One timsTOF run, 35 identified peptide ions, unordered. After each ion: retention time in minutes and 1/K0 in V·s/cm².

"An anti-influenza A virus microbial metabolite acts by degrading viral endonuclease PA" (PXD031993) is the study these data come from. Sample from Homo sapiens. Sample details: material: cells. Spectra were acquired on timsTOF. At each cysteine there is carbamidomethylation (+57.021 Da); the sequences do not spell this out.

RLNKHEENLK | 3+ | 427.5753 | 4.8 min | 0.780
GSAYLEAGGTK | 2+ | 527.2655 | 14.2 min | 0.866
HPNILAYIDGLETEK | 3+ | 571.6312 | 68.5 min | 0.874
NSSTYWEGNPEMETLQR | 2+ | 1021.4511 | 46.8 min | 1.159
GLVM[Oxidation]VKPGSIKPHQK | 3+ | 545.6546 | 12.9 min | 0.895
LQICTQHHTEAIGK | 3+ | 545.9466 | 13.6 min | 0.861
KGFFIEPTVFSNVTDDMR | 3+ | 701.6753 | 73.9 min | 0.915
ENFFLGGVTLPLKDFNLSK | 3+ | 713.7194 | 83.1 min | 0.885
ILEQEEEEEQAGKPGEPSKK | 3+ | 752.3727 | 11.9 min | 0.937
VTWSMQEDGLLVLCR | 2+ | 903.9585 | 75.8 min | 1.129
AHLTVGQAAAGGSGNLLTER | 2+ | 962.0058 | 35.0 min | 1.169
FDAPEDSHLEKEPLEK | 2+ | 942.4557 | 25.9 min | 1.147
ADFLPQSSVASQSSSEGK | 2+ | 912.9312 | 34.1 min | 1.128
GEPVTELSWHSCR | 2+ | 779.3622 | 32.3 min | 1.057
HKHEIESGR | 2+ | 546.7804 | 0.4 min | 0.866
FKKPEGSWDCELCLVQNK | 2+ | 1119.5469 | 42.4 min | 1.239
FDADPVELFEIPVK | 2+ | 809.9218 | 83.5 min | 1.060
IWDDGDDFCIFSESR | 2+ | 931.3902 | 71.6 min | 1.134
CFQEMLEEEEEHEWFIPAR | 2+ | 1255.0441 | 74.9 min | 1.349
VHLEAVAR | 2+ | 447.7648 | 13.1 min | 0.829
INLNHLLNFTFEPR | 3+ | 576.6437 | 75.7 min | 0.825
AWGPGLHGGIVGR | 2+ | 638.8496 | 35.3 min | 0.945
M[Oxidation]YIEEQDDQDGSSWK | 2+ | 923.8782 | 26.6 min | 1.108
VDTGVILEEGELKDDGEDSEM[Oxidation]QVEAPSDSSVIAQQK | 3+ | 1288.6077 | 53.3 min | 1.153
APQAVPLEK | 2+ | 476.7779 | 18.8 min | 0.849
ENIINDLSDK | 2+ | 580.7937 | 12.0 min | 0.914
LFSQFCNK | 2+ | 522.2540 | 30.6 min | 0.861
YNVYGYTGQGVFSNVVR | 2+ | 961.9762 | 61.1 min | 1.158
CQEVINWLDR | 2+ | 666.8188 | 54.8 min | 0.960
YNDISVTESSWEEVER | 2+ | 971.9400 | 51.5 min | 1.141
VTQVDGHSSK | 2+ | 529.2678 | 6.2 min | 0.897
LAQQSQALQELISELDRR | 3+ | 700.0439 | 77.8 min | 0.946
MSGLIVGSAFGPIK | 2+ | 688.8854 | 66.9 min | 1.002
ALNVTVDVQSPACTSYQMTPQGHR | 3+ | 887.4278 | 46.4 min | 0.977
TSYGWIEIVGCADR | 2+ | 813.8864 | 67.8 min | 1.069